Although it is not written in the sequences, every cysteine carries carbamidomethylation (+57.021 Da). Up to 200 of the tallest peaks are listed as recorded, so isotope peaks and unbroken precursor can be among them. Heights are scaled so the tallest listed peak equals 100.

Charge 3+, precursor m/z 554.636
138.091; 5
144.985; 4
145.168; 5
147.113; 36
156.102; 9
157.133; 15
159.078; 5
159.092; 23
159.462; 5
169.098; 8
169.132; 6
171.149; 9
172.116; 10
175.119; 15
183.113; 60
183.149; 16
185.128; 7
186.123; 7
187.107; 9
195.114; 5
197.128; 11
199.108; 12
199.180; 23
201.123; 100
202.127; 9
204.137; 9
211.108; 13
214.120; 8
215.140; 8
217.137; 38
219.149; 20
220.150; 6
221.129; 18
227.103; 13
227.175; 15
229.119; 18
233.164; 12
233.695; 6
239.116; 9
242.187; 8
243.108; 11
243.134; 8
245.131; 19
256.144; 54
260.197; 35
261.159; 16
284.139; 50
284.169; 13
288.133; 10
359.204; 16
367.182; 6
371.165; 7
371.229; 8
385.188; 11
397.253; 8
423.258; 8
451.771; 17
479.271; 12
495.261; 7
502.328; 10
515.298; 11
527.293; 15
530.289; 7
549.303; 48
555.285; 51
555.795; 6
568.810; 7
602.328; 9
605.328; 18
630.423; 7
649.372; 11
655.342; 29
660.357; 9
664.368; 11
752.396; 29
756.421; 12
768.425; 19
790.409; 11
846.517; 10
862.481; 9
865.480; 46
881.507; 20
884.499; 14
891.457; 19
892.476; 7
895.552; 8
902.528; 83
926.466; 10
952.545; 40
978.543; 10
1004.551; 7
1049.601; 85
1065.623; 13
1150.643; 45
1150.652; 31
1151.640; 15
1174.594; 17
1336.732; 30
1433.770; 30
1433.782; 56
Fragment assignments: 147.113 y1 | 159.092 imm(W) | 201.123 a2 | 202.127 a2 13C | 211.108 b2-H2O | 229.119 b2 | 242.187 y2-H2O | 260.197 y2 | 371.229 y3-H2O | 385.188 int(PWT) | 423.258 y8++ | 451.771 y9++ | 502.328 y4 | 630.423 y5 | 660.357 y12-NH3++ | 902.528 y9 | 1049.601 y10 | 1150.643 y11 | 1151.640 y11 13C | 1336.732 y12 | 1433.782 y13
Best candidate: EVPWTFGGGTKLEIK (prob. 99%)
Formula: C78H120N18O22
Theoretical neutral mass: 1660.8825 Da
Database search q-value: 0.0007
Measured neutral mass: 1660.886 Da

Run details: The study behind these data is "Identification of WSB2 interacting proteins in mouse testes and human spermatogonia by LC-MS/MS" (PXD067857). Organisms in this study: Homo sapiens and Mus musculus. Sample conditions: material: testis lysate; treatment: control IgG pull-down. enzyme=trypsin. Which instrument? Orbitrap Fusion Lumos. Peaks come from MaxQuant's processed lists, in which most multiply charged fragments are given as 1+.